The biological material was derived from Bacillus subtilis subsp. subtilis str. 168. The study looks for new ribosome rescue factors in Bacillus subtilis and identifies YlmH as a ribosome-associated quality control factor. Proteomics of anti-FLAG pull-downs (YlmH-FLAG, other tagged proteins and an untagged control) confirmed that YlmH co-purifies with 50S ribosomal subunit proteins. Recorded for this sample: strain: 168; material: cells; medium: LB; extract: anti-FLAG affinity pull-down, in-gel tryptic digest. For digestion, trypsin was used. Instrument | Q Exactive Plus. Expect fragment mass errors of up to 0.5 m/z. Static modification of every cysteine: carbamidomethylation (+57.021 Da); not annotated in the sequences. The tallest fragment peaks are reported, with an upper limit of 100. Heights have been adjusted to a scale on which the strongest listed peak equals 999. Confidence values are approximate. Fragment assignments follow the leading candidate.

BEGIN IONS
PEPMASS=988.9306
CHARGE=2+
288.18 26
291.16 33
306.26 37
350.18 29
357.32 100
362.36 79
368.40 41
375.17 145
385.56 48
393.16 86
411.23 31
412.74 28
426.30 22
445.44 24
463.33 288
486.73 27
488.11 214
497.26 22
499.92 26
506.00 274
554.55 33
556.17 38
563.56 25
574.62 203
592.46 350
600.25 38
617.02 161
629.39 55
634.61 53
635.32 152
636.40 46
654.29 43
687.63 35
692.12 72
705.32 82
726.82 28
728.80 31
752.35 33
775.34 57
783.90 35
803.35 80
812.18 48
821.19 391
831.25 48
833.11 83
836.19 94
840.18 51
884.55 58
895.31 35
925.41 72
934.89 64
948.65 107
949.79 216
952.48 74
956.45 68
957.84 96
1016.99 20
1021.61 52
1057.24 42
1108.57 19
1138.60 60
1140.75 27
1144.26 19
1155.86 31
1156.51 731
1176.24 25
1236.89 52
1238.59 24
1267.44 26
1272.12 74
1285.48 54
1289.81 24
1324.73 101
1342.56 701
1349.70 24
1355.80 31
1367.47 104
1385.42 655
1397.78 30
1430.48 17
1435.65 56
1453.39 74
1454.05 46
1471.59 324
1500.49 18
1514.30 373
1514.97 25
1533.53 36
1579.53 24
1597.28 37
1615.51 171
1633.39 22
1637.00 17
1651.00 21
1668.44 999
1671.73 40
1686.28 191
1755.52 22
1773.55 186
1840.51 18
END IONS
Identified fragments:
291.16	y(3)
375.17	b(3)-H2O
393.16	b(3)
463.33	y(5)
488.11	b(4)-H2O
497.26	y(9)++
506.00	b(4)
592.46	y(6)
617.02	b(5)-H2O
635.32	b(5)
636.40	b(5) isotope
692.12	b(6)
705.32	y(7)
803.35	b(7)-H2O
821.19	b(7)
833.11	y(8)
836.19	y(15)++
1144.26	b(9)
1156.51	y(10)
1267.44	y(11)-H2O
1285.48	y(11)
1342.56	y(12)
1367.47	b(11)-H2O
1385.42	b(11)
1453.39	y(13)-H2O
1471.59	y(13)
1514.30	b(12)
1615.51	b(13)
1668.44	b(14)-H2O
1671.73	y(15)
1686.28	b(14)
1755.52	b(15)-H2O
1773.55	b(15)
Sequence: (+27.99)-YNSIEGEYCQIETASGK, probability 90%
Elemental formula: C83H125N21O33S
Monoisotopic mass: 1975.8469 Da
Error: -0.1 ppm
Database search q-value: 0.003
Protein: Putative aminopeptidase YhfE (yhfE, O07603)
Neutral mass: 1975.847 Da
Order taken from the database: Y1-N2, G16-K17